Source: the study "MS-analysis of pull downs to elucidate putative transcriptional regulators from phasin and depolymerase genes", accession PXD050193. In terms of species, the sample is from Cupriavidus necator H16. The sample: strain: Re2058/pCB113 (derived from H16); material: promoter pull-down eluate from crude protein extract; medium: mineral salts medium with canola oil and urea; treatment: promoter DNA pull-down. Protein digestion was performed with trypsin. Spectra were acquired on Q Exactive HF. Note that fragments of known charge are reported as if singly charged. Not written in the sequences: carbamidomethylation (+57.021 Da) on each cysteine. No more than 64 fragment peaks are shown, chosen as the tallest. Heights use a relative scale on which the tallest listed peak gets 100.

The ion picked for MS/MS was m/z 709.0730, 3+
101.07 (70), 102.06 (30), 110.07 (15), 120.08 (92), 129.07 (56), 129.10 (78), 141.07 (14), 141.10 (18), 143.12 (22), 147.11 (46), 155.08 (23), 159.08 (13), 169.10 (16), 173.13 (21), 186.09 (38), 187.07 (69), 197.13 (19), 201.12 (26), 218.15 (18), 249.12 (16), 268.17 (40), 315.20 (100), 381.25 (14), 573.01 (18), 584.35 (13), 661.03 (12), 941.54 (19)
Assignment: GAGEFTLPGLLKVTAQQVPAK
Confidence in the match: 90%
Close rivals: none in contention
Modifications: none; Elemental formula: C97H161N25O28; Share of listed intensity explained: 87%; Cleavages seen: 6 of 20; Protein's organism: Cupriavidus necator
Peak assignments:
101.07 70 a2
102.06 30 Imm-E
110.07 15 none
120.08 92 Imm-F
129.07 56 b2
129.10 78 y1-H2O
141.07 14 none
141.10 18 internal-PA-CO
143.12 22 none
147.11 46 y1
155.08 23 internal-PG
159.08 13 internal-GE-CO
169.10 16 internal-PA
173.13 21 none
186.09 38 b3
187.07 69 internal-GE
197.13 19 internal-VP
201.12 26 y2-NH3
218.15 18 y2
249.12 16 internal-FT
268.17 40 internal-LPG
315.20 100 y3
381.25 14 internal-LPGL
573.01 18 none
584.35 13 none
661.03 12 none
941.54 19 y9